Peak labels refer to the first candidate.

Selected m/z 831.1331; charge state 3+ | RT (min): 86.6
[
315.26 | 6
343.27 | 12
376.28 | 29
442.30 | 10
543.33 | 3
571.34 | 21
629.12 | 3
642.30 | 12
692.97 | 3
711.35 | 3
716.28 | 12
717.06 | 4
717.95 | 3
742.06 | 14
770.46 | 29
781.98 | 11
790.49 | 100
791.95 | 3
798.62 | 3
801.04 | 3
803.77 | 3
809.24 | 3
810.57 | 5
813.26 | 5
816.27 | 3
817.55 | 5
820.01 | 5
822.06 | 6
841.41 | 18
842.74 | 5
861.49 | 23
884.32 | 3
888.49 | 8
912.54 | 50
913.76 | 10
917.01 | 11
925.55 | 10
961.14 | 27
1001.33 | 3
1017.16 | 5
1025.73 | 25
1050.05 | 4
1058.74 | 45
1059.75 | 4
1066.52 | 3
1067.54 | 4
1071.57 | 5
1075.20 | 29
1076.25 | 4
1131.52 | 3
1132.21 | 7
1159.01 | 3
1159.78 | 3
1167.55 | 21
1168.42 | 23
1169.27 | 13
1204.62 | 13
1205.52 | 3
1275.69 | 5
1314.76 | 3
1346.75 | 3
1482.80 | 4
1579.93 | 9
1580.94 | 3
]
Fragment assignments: [(790.49, "y12++"), (912.54, "b7+"), (1058.74, "b18++"), (376.28, "y1+"), (1075.20, "y18++"), (770.46, "b5+"), (961.14, "y16++"), (1025.73, "y17++"), (861.49, "y14++"), (571.34, "b3+"), (841.41, "b6+"), (742.06, "y11++"), (642.30, "b4+"), (343.27, "b1+"), (716.28, "y4+"), (442.30, "b2+"), (925.55, "y15++"), (1579.93, "y12+"), (888.49, "b15++"), (315.26, "a1+"), (810.57, "b14++"), (1071.57, "y7+"), (1482.80, "y11+"), (1580.94, "y12+ iso1"), (543.33, "a3+"), (1001.33, "b17++"), (1314.76, "y9+")]
Peptide candidates:
  (tmt)-LVEAQAAPPAGWAQRPQDK(tmt) (confidence 0.99)
Formula: C106[13C]8H181N29[15N]2O31
Monoisotopic mass: 2490.3749 Da
Mass error: +1.0 ppm
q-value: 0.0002
From protein: Adenylate kinase 8 (PAPYR_3193, A0ABQ8UR64)
Species: Paratrimastix pyriformis
Measured neutral mass: 2490.377 Da
Order not fixed by the main ion series: P9-A10, G11-W12, A13-Q14, P16-Q17

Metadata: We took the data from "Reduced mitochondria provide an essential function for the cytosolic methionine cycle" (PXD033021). The sample was taken from Paratrimastix pyriformis. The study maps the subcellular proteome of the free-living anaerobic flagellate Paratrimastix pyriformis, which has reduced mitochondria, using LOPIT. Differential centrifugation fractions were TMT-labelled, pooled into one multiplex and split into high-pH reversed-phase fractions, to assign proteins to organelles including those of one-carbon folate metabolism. Recorded for this sample: material: cells; tmt channels: differential centrifugation subcellular fractions (LOPIT). Protein cleavage by trypsin. Fragmentation: CID; instrument: Orbitrap Fusion. Fragment m/z values are accurate only to about 0.5.